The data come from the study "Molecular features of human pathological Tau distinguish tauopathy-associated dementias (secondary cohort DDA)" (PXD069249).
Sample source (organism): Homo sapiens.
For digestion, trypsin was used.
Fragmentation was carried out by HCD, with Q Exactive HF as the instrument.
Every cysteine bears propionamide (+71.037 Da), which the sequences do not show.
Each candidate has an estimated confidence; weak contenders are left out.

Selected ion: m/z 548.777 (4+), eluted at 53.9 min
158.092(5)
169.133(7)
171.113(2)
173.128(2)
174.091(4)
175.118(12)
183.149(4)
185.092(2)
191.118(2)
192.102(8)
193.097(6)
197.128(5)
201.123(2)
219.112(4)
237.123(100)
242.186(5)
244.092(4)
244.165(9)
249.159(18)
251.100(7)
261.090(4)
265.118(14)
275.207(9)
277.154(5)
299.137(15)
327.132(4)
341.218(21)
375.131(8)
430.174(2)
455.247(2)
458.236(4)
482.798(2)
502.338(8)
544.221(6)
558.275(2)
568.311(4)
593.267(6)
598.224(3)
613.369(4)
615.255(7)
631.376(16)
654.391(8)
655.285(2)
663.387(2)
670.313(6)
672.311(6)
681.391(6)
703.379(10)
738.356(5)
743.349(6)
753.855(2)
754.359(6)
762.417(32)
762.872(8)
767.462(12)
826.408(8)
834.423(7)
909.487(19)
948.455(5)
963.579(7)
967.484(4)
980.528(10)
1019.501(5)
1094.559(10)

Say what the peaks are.
185.09 (int. PS), 191.12 (int. AF-CO), 219.11 (int. AF), 237.12 (a2), 242.19 (int. LK), 244.09 (int. EN), 249.16 (int. YL-CO), 261.09 (int. ME), 265.12 (b2), 275.21 (y2), 277.15 (int. YL), 299.14 (int. PSN), 327.13 (int. YY), 375.13 (int. MEN), 430.17 (int. PSNM), 455.25 (y7 2+), 502.34 (y4), 544.22 (int. PSNMN), 568.31 (int. YYLK), 613.37 (y5-H2O), 615.26 (int. PSNMNA), 631.38 (y5), 753.86 (y13-NH3 2+), 762.42 (y6), 826.41 (y14 2+), 909.49 (y7), 967.48 (b8), 980.53 (y8), 1094.56 (y9)

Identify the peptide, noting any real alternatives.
{"TYYLKPSNMNAFMENLKK": "very high, 99%"}

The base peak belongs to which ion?
m/z 237.123 is labelled a2, which refers to the first 2 residues (TY), charge 1+, minus CO.